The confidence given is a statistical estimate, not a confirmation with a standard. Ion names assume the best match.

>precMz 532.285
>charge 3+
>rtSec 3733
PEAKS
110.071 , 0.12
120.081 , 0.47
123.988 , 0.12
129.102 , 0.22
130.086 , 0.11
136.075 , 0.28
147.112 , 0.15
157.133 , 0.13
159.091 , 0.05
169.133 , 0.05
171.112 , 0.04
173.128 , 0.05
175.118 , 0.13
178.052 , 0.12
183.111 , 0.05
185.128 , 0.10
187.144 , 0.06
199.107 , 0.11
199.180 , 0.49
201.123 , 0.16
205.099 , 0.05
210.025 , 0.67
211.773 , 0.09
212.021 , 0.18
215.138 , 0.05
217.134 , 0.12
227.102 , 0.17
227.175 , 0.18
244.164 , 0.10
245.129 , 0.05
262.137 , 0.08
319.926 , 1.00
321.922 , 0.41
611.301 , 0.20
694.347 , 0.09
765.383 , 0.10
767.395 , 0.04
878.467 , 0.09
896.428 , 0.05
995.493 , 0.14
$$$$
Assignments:
147.11 → y1
262.14 → y2
767.40 → y6
896.43 → y7
995.49 → y8
611.30 → y10(2+)
227.18 → b2
129.10 → y1-H2O
130.09 → y1-NH3
199.18 → a2
120.08 → immonium F
136.08 → immonium Y
Hits:
  LIFPEVEYDKVDK	99%
Mods: none
Formula: C75H115N15O23
Theoretical neutral mass: 1593.8290 Da
Explained intensity: 35%
Cleavages seen: 7 of 12
Neutral mass: 1593.833 Da

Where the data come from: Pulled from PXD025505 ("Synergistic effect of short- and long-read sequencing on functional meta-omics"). Recorded for this sample: organism: human gut metagenome; material: feces; clinical group: healthy; extract: protein fraction from sequential DNA/RNA/protein extraction, in-gel tryptic digest. Protease for the digest: trypsin. Run on Q Exactive HF.